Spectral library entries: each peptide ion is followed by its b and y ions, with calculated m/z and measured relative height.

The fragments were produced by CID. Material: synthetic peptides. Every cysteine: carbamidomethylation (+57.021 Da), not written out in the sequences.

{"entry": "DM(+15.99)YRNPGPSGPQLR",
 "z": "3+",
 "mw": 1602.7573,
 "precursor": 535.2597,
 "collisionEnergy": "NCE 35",
 "mass": [175.119, 257.161, 263.070, 285.672, 288.203, 348.642, 377.714, 397.169, 406.225, 416.262, 426.133, 454.751, 474.206, 511.773, 513.314, 517.722, 546.232, 570.336, 582.234, 589.823, 594.759, 657.368, 658.788, 671.355, 696.277, 715.330, 744.872, 754.421, 793.330, 811.442, 850.351],
 "intensity": [4, 3, 6, 1, 3, 3, 66, 3, 3, 6, 100, 36, 11, 8, 43, 30, 15, 21, 3, 9, 4, 15, 6, 54, 30, 5, 2, 63, 2, 3, 28],
 "label": ["y1", "y4++", "b2", "y5++", "y2", "b5++", "y7++", "b6++", "y8++", "y3", "b3", "y9++", "b8++", "y10++", "y4", "b9++", "b10++", "y5", "b4", "y11++", "b11++", "y6", "b12++", "y12++", "b5", "b13++", "y13++", "y7", "b6", "y8", "b7"]}

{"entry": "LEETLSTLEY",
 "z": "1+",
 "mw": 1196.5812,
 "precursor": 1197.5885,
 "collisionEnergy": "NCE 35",
 "mass": [372.177, 473.224, 525.255, 586.308, 612.288, 673.340, 725.372, 774.388, 826.419, 887.472, 955.462, 1016.515],
 "intensity": [7, 5, 3, 24, 8, 13, 5, 24, 8, 63, 5, 100],
 "label": ["b3", "b4", "y4", "b5", "y5", "b6", "y6", "b7", "y7", "b8", "y8", "b9"]}

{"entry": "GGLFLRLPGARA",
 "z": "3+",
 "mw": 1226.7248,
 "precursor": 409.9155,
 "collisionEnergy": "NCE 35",
 "mass": [228.134, 236.137, 292.679, 322.698, 370.730, 374.215, 375.203, 379.240, 427.272, 427.766, 471.267, 488.287, 500.806, 557.348, 584.352, 644.388, 757.472],
 "intensity": [14, 23, 2, 6, 21, 6, 12, 27, 65, 32, 35, 5, 100, 5, 2, 8, 8],
 "label": ["b3", "y5++", "y6++", "b6++", "y7++", "y4", "b4", "b7++", "y8++", "b8++", "y5", "b5", "y9++", "y10++", "y6", "b6", "b7"]}

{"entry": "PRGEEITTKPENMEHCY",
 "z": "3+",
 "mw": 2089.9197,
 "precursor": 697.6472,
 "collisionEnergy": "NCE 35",
 "mass": [254.161, 341.680, 342.112, 392.203, 427.152, 440.225, 442.727, 479.171, 506.775, 540.200, 555.301, 569.268, 604.247, 608.213, 619.822, 654.771, 676.844, 682.352, 739.254, 742.364, 761.837, 783.400, 806.885, 826.358, 853.297, 875.415, 884.447, 919.390, 955.430, 982.339, 1012.542, 1079.392, 1207.487, 1308.535],
 "intensity": [1, 2, 16, 1, 1, 4, 2, 9, 9, 22, 4, 16, 5, 17, 5, 6, 8, 15, 9, 5, 12, 9, 31, 4, 10, 100, 18, 7, 3, 2, 17, 70, 1, 1],
 "label": ["b2", "b6++", "y2", "b7++", "y6++", "b4", "b8++", "y3", "b9++", "y8++", "b10++", "b5", "y9++", "y4", "b11++", "y10++", "b12++", "b6", "y5", "b13++", "y12++", "b7", "b14++", "y13++", "y6", "b15++", "b8", "y15++", "b16++", "y7", "b9", "y8", "y9", "y10"]}

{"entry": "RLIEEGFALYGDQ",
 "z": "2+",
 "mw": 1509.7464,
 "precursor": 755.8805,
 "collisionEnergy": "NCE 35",
 "mass": [262.103, 319.125, 383.277, 458.748, 482.188, 512.319, 515.290, 595.272, 596.822, 625.332, 641.362, 666.309, 682.846, 698.383, 813.378, 845.452, 870.399, 916.489, 999.442, 1029.573, 1128.484, 1192.636, 1241.568, 1249.658, 1364.684],
 "intensity": [6, 20, 9, 1, 63, 13, 2, 33, 14, 7, 17, 24, 22, 21, 3, 30, 12, 38, 10, 100, 12, 72, 2, 11, 20],
 "label": ["y2", "y3", "b3", "b8++", "y4", "b4", "b9++", "y5", "b10++", "b11++", "b5", "y6", "b12++", "b6", "y7", "b7", "y8", "b8", "y9", "b9", "y10", "b10", "y11", "b11", "b12"]}

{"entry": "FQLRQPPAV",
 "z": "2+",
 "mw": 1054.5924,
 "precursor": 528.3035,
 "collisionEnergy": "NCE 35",
 "mass": [276.134, 286.176, 337.193, 383.229, 385.719, 389.218, 390.740, 434.245, 454.769, 469.764, 511.287, 545.319, 667.389, 673.378, 770.431, 780.473, 938.521],
 "intensity": [25, 10, 1, 85, 6, 8, 1, 21, 4, 100, 28, 21, 15, 76, 9, 47, 6],
 "label": ["b2", "y3", "b5++", "y4", "b6++", "b3", "y7++", "b7++", "y8++", "b8++", "y5", "b4", "y6", "b5", "b6", "y7", "b8"]}

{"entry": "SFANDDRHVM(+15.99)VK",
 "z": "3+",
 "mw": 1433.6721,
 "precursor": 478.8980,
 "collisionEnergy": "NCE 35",
 "mass": [235.108, 393.217, 450.740, 535.215, 565.275, 600.793, 674.327],
 "intensity": [8, 3, 8, 1, 11, 100, 3],
 "label": ["b2", "y3", "y7++", "b5", "y9++", "y10++", "y11++"]}

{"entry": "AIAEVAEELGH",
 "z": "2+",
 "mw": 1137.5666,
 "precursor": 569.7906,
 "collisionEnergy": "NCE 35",
 "mass": [185.128, 213.098, 256.166, 326.182, 377.690, 385.208, 442.211, 455.225, 477.730, 484.277, 534.272, 555.314, 584.267, 655.305, 684.356, 754.373, 813.399, 883.416, 926.483, 954.453, 983.504],
 "intensity": [13, 10, 8, 13, 2, 21, 5, 19, 29, 44, 3, 26, 38, 100, 15, 50, 13, 25, 19, 91, 4],
 "label": ["b2", "y2", "b3", "y3", "y7++", "b4", "y8++", "y4", "y9++", "b5", "y10++", "b6", "y5", "y6", "b7", "y7", "b8", "y8", "b9", "y9", "b10"]}